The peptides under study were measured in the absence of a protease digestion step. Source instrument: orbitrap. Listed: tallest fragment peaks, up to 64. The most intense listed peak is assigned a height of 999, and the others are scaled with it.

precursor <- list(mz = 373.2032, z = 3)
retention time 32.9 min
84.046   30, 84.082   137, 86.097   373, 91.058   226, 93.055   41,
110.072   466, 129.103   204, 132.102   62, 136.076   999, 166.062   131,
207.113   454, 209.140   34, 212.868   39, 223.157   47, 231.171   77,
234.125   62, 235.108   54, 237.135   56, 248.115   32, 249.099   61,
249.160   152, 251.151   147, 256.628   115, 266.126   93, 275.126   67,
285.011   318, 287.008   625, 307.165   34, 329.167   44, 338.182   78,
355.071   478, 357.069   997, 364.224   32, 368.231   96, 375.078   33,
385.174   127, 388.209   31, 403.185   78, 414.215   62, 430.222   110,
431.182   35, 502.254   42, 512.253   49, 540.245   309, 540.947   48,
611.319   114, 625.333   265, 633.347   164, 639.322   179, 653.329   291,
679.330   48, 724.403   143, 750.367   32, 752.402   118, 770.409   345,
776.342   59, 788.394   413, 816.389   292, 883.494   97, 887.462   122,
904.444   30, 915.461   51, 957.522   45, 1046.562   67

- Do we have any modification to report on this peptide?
  No, none to report.

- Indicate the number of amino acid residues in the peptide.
  9 amino acid residues.

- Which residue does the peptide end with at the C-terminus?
  Leucine or isoleucine, written L/I.

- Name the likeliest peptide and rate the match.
  AYIHHQHVL
How sure: very high
Other possibilities: nothing close

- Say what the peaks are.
  imm(Y): 136.076
imm(H): 110.072
a2: 207.113
imm(L/I): 86.097
y6: 770.409
internal HHQH: 540.245
y5: 633.347
y7: 883.494
y3: 368.231
internal HHQ: 403.185
y2: 231.171
y8: 1046.562
internal YIH: 414.215
b4-H2O^2: 234.125
y1: 132.102
b2: 235.108
internal HQHV: 502.254
b6: 750.367
internal IHH: 388.209
imm(Q-NH3): 84.046

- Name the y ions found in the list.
  y1, y2, y3, y5, y6, y7 and y8.

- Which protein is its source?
  Cyclin-dependent kinase 15 (CDK15, Q96Q40), residues 213 to 221.